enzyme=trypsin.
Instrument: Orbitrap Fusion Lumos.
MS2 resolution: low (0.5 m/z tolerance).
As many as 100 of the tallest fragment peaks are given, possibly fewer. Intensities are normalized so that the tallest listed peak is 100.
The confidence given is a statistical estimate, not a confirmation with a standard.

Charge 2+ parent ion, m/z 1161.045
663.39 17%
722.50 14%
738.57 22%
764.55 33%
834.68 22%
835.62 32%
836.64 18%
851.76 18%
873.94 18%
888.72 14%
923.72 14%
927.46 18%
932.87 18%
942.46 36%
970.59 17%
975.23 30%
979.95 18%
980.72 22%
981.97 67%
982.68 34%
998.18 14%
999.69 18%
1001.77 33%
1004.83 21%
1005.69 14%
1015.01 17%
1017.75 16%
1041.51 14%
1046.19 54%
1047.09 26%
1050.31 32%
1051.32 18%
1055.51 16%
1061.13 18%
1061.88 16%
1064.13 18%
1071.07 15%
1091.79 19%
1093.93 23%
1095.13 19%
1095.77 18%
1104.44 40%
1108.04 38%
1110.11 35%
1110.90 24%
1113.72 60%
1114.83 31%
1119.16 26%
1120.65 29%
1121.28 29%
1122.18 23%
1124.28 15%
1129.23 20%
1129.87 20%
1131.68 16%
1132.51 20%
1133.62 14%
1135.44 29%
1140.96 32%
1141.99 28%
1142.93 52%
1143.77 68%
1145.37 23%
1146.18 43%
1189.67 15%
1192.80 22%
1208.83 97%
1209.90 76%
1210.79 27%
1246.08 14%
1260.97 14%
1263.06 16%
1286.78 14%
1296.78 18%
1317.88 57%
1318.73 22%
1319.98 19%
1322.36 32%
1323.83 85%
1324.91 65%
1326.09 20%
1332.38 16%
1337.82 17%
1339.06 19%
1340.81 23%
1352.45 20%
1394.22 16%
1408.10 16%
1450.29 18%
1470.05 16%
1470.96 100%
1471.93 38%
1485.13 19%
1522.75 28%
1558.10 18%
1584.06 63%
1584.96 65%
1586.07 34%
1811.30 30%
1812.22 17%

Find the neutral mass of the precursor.
2320.075 Da, the result of (m/z minus 1.00728) times 2.

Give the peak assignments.
663.39 -> y5 | 738.57 -> b7 | 764.55 -> y6 | 834.68 -> b8-17 | 835.62 -> y7 | 836.64 -> y7 M+1 | 851.76 -> b8 | 980.72 -> b9-18 | 982.68 -> y8 | 998.18 -> y17^2 | 1095.77 -> b10-18 | 1104.44 -> y19^2 | 1113.72 -> b10 | 1114.83 -> b10 M+1 | 1192.80 -> b11-18 | 1208.83 -> y10 | 1209.90 -> y10 M+1 | 1323.83 -> y11 | 1324.91 -> y11 M+1 | 1470.96 -> y12 | 1471.93 -> y12 M+1 | 1558.10 -> b14 | 1584.06 -> y13 | 1584.96 -> y13 M+1

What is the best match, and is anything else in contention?
NPDLANLLM[Oxidation]DPEFATEMVER
P(correct): 0.99

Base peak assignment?
That's y12 at m/z 1470.96, in other words the last 12 residues (MDPEFATEMVER), charge 1+.

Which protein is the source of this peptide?
6-phosphogluconate dehydrogenase, decarboxylating (SELMODRAFT_168478, D8R545), residues 395 to 414.